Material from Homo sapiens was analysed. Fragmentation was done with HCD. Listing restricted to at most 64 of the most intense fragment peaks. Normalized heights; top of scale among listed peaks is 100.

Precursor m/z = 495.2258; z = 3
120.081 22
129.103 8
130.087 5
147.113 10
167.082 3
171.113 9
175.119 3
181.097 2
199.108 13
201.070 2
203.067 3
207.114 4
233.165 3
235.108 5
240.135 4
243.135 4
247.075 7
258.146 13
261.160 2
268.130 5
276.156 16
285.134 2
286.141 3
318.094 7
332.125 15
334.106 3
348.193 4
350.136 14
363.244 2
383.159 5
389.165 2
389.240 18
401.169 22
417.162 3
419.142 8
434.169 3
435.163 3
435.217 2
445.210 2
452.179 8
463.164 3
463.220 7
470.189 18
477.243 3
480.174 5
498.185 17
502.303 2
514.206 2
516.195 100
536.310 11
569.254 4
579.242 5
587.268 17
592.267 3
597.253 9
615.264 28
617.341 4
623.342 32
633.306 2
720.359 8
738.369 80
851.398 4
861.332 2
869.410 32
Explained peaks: 147.11 [y1] | 276.16 [y2] | 389.24 [y3] | 536.31 [y4] | 623.34 [y5] | 738.37 [y6] | 869.41 [y7] | 199.11 [b2] | 286.14 [b3] | 401.17 [b4] | 516.20 [b5] | 615.26 [b6] | 861.33 [b8] | 129.10 [y1-18] | 130.09 [y1-17] | 720.36 [y6-18] | 851.40 [y7-18] | 181.10 [b2-18] | 268.13 [b3-18] | 383.16 [b4-18] | 498.19 [b5-18] | 597.25 [b6-18] | 171.11 [a2] | 258.15 [a3] | 587.27 [a6] | 203.07 [internal SD] | 207.11 [internal SF-28] | 233.17 [internal FL-28] | 235.11 [internal SF] | 243.14 [internal LE] | 247.08 [internal MD] | 261.16 [internal FL] | 318.09 [internal SDD] | 332.13 [internal DSF-18] | 334.11 [internal MDS] | 348.19 [internal SFL] | 350.14 [internal DSF] | 417.16 [internal SDDV] | 419.14 [internal TSDD] | 463.22 [internal DSFL] | 120.08 [imm F]
Proposed sequence: PTSDDVMDSFLEK (99%)
Mods: none
Chemical formula: C63H98N14O25S
Monoisotopic mass: 1482.6548 Da
Mass error: +0.5 ppm
Matched intensity: 87%
Backbone bonds with an ion: 11 of 12
Source protein: Tetratricopeptide repeat protein 4 (TTC4, O95801)
Species: Homo sapiens